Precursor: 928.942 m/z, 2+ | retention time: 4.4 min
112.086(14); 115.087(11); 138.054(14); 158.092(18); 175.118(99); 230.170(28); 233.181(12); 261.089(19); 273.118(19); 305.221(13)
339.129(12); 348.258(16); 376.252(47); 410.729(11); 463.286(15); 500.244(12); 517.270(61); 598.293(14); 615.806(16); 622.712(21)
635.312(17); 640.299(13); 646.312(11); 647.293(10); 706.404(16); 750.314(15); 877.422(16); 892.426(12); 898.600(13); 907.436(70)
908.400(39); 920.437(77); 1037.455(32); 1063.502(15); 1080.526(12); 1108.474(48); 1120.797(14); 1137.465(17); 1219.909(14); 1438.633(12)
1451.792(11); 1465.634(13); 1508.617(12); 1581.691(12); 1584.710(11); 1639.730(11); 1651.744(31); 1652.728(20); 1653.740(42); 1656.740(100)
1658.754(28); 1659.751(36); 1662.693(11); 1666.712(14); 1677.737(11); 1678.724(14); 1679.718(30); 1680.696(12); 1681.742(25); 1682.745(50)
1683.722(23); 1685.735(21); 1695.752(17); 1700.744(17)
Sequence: none found
Measured neutral mass: 1855.869 Da

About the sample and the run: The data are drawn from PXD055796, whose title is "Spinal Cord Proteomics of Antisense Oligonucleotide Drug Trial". The sample was taken from Homo sapiens. Sample conditions: run type: fraction series; material: spinal cord tissue; extract: high-pH reversed-phase peptide fraction; fraction: 28. The digestion used trypsin. MS/MS on Orbitrap Astral, fragmentation by HCD.